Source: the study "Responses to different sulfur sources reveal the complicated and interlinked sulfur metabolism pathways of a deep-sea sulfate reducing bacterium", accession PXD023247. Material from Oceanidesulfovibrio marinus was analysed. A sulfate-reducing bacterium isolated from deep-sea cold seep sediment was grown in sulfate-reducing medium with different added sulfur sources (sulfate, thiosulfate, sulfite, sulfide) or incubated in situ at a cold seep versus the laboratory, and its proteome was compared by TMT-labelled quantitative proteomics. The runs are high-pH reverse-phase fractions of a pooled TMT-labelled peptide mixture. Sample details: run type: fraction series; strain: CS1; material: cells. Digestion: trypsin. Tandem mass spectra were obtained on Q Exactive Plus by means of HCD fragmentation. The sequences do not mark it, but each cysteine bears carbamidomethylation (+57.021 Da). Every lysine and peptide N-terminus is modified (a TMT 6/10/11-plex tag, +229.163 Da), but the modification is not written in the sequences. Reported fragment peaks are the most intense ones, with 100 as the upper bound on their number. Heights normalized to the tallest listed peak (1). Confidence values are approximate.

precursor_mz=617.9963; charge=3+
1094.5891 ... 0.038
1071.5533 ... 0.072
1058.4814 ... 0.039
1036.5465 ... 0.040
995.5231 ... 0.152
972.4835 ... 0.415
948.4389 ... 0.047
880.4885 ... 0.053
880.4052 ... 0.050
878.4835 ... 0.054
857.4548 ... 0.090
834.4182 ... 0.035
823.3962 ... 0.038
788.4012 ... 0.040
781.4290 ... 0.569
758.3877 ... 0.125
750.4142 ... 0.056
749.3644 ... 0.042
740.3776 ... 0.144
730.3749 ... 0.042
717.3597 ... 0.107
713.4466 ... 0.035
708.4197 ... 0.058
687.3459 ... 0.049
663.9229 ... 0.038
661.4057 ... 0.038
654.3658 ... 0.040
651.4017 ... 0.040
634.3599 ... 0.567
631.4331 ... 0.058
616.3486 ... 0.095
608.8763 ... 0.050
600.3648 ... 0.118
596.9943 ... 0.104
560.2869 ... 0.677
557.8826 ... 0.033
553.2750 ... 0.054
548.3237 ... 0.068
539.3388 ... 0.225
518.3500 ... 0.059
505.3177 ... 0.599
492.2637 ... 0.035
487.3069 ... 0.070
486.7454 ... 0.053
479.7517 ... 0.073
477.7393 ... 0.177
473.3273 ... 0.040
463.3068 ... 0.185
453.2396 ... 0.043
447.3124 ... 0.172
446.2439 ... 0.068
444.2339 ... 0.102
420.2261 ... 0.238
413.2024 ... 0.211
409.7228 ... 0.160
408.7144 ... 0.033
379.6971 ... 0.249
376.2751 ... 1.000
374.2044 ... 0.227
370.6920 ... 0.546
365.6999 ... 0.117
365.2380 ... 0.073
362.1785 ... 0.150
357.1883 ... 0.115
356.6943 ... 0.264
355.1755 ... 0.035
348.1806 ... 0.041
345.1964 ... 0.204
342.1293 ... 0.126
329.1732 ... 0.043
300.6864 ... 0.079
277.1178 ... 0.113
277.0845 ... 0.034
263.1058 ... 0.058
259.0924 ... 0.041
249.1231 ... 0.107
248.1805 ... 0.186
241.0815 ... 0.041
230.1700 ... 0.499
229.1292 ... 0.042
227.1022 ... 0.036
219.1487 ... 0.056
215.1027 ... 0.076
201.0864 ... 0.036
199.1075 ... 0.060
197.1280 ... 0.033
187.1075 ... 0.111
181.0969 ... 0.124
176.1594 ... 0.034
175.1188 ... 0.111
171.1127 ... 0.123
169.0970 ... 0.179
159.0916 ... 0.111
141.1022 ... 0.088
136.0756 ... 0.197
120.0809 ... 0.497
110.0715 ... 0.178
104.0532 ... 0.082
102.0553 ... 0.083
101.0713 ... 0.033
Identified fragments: 376.2751 y1+ | 505.3177 y2+ | 634.3599 y3+ | 781.4290 y4+ | 880.4885 y5+ | 995.5231 y6+ | 1094.5891 y7+ | 345.1964 b1+ | 446.2439 b2+ | 560.2869 b3+ | 758.3877 b5+ | 857.4548 b6+ | 972.4835 b7+ | 1071.5533 b8+ | 487.3069 y2-H2O+ | 616.3486 y3-H2O+ | 740.3776 b5-H2O+ | 171.1127 int PT-CO | 181.0969 int PT-H2O | 187.1075 int VD-CO | 199.1075 int PT | 215.1027 int VD | 241.0815 int EE-H2O | 249.1231 int FE-CO | 259.0924 int EE | 277.1178 int FE | 413.2024 int PTVD | 102.0553 E immonium | 120.0809 F immonium | 230.1700 intact tag
Likeliest peptide: N(deam)TNPTVDVFEEK (confidence 99%)
Theoretical neutral mass: 1850.9668 Da; Matched intensity: 52%; Backbone bonds with an ion: 10 of 11; Observed mass: 1850.967 Da; Residues whose order the peaks leave open: P4-T5